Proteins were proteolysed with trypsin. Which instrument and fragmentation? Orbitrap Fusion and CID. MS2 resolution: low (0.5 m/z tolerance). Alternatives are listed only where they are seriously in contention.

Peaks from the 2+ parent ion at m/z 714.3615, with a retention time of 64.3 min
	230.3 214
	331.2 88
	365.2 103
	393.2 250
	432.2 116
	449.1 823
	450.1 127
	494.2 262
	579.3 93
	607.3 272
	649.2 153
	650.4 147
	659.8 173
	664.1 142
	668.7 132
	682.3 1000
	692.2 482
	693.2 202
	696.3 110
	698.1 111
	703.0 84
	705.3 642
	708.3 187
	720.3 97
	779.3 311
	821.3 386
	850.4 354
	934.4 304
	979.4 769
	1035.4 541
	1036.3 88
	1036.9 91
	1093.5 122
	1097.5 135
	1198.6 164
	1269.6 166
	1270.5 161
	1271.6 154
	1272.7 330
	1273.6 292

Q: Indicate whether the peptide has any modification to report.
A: Yes. Modification list: a TMT 6/10/11-plex tag on the N-terminus and carbamidomethylation on C10.

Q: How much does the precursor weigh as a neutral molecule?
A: Applying (m/z − 1.00728) × 2 yields 1426.708 Da.

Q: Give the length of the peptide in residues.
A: 11 amino acid residues.

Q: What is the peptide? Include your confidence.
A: [+229.1629]-YTLTAAEGGC[+57.0215]R
Conf.: high
Close rivals: none

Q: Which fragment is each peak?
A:
365.2 → a1
393.2 → b1
449.1 → y4
450.1 → y4 13C
494.2 → b2
579.3 → a3
607.3 → b3
649.2 → y6
705.3 → prec-18^2
708.3 → b4
720.3 → y7
779.3 → b5
821.3 → y8
850.4 → b6
934.4 → y9
979.4 → b7
1035.4 → y10
1036.3 → y10 13C
1093.5 → b9

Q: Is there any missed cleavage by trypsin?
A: No, none.

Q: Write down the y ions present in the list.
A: y4, y6, y7, y8, y9 and y10.